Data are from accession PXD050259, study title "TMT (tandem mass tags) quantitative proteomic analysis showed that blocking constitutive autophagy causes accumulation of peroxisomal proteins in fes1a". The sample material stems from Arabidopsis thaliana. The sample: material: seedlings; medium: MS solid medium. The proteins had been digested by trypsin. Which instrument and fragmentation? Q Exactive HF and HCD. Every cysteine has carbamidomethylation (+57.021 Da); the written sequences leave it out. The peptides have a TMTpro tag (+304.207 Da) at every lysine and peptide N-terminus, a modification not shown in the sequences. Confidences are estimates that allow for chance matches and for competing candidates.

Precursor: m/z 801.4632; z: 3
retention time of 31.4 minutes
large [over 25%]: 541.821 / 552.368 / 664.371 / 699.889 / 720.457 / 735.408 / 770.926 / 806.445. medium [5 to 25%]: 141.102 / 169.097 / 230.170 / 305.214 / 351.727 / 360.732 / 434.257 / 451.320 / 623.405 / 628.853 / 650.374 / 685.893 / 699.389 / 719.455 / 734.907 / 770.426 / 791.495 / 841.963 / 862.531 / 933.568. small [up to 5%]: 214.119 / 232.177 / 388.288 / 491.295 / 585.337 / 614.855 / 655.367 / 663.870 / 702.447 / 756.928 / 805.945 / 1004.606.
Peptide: EKTDSSAAAAAAPATK (confidence 99%)
Theoretical neutral mass: 2401.3634 Da
Mass error: +1.8 ppm
Explained intensity: 87%
Bond coverage: 13 of 15
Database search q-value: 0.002
From protein: Photosystem I reaction center subunit II-1, chloroplastic (psaD1, Q9S7H1)
Location: 46-61
Taxon: Arabidopsis thaliana
Cleavage: one end was not made by the enzyme
Stretches of unproven order: K2-D4
Assignments: int. AP-28 (141.102); int. AP (169.097); int. AAA (214.119); cleaved tag (305.214); y4-18^2 (351.727); y4^2 (360.732); b1 (434.257); y1 (451.320); b4^2 (541.821); y2 (552.368); b5^2 (585.337); y3 (623.405); b6^2 (628.853); b7-18^2 (655.367); b7^2 (664.371); b8^2 (699.889); y4-18 (702.447); y4 (720.457); b9^2 (735.408); b10^2 (770.926); y5 (791.495); b11^2 (806.445); b12^2 (841.963); y6 (862.531); y7 (933.568); y8 (1004.606)